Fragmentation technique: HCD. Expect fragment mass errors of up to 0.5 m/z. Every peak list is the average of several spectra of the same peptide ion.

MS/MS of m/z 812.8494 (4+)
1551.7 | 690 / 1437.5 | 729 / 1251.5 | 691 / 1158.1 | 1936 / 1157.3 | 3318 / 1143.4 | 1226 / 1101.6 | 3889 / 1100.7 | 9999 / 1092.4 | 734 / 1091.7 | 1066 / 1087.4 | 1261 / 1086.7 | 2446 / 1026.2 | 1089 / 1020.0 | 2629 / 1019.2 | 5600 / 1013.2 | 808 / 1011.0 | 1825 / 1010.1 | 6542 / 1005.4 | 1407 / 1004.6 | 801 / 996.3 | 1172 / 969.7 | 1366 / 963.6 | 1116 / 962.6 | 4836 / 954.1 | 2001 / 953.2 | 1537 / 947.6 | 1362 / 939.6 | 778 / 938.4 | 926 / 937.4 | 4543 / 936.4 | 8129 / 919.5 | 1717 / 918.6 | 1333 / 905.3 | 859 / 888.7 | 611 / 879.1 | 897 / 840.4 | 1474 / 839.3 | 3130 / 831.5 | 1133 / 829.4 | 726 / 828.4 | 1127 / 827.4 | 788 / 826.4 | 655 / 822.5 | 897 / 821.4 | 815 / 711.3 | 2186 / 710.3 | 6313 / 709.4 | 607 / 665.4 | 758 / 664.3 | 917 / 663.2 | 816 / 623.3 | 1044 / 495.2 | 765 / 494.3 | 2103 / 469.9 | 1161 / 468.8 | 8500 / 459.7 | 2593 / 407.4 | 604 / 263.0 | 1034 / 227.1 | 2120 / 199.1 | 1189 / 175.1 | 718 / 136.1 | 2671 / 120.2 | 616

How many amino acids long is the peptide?
26 amino acid residues.

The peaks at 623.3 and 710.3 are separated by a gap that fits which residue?
The separation is 87.0, consistent with serine (S) at residue mass 87.0.

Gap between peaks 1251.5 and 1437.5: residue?
The gap equals 186.0 and corresponds to tryptophan (W), which has a residue mass of 186.1.

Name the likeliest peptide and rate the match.
- FDFPDRDDENWLC(mmts)HSLYLPESESMTR: 99%

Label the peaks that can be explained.
1100.7 -> b17^2+ | 468.8 -> y8^2+ | 936.4 -> y8 | 1010.1 -> b16-18^2+ | 710.3 -> y6 | 1019.2 -> b16^2+ | 962.6 -> b15^2+ | 937.4 -> y8 iso1 | 1157.3 -> b18^2+ | 839.3 -> y7 | 136.1 -> Imm-Y | 711.3 -> y6 iso1 | 494.3 -> y4 | 840.4 -> y7 iso1 | 996.3 -> y24^3+ | 623.3 -> y5 | 263.0 -> b2 | 663.2 -> y11^2+ | 821.4 -> y7-18 | 495.2 -> y4 iso1 | 1437.5 -> b11 | 175.1 -> y1 | 1251.5 -> b10 | 407.4 -> y3

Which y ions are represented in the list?
y1, y3, y4, y5, y6, y7, y8, y11 and y24.

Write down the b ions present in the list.
b2, b10, b11, b15, b16, b17 and b18.

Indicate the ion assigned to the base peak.
The ion at m/z 1100.7 is b17^2+, corresponding to the first 17 residues (FDFPDRDDENWLCHSLY), charge 2+.